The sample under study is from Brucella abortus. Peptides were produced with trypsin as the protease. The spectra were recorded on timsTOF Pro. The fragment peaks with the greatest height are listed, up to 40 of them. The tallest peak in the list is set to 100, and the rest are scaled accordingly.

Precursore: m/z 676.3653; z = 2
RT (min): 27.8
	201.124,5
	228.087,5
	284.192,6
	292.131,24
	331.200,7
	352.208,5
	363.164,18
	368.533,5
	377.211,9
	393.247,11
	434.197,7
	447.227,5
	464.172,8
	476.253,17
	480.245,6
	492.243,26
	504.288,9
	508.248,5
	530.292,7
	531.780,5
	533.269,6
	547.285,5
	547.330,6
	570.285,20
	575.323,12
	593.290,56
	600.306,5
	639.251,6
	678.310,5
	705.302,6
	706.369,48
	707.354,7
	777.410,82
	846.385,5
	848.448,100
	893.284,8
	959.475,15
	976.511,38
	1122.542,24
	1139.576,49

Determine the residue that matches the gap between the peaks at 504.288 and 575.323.
A gap of 71.035 fits alanine (A), residue mass 71.037.

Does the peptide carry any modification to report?
No reportable modification.

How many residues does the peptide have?
12 residues long.

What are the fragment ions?
377.211,y3 +TTR
492.243,y4 +D
593.290,y5 +T
706.369,y6 +L
777.410,y7 +A
848.448,y8 +A
976.511,y9 +Q
1139.576,y10 +Y
570.285,y10(2+)
504.288,b4
575.323,b5 +A
959.475,y9-NH3
480.245,y9-NH3(2+)
1122.542,y10-NH3
292.131,int YQ
363.164,int YQA
476.253,int IYQA

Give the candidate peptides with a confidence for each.
VIYQAALTDTTR
Reliability: 99%
Lower-ranked matches: none close

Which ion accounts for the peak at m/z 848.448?
The annotation at m/z 848.448 is y8, which stands for the last 8 residues (AALTDTTR), charge 1+.

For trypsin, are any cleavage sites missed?
No missed sites.